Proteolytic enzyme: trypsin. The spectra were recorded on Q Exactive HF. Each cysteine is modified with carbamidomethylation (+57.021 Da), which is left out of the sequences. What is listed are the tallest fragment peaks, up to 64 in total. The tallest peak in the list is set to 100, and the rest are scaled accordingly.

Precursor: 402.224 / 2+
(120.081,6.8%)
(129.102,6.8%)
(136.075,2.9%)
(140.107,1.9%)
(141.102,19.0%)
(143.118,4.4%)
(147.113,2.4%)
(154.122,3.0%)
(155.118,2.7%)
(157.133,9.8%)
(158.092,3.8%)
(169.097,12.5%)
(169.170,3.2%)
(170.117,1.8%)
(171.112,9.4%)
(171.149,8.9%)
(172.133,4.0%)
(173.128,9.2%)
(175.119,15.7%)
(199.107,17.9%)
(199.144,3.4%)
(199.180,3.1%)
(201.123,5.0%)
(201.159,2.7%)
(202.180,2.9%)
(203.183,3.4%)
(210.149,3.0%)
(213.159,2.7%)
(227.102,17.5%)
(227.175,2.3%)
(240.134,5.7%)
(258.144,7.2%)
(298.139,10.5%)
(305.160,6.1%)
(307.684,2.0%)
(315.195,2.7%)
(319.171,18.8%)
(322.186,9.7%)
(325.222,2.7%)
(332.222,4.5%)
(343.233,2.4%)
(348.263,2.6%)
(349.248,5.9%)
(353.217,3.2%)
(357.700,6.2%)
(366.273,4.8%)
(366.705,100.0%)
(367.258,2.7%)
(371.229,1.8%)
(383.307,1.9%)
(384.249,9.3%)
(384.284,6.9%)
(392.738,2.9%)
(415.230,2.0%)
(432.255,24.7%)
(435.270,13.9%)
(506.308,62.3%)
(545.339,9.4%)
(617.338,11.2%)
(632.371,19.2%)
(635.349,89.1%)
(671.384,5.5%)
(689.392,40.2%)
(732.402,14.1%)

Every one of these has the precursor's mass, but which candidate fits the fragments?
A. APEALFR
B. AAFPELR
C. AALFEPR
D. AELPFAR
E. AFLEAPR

Answer: A

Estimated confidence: 0.99
Fragment assignments:
175.119: y(1)
322.186: y(2)
435.270: y(3)
506.308: y(4)
635.349: y(5)
732.402: y(6)
366.705: y(6)^2+
169.097: b(2)
298.139: b(3)
158.092: y(1)-17
305.160: y(2)-17
617.338: y(5)-18
357.700: y(6)-18^2+
141.102: a(2)
199.107: internal PE-28
227.102: internal PE
120.081: immonium F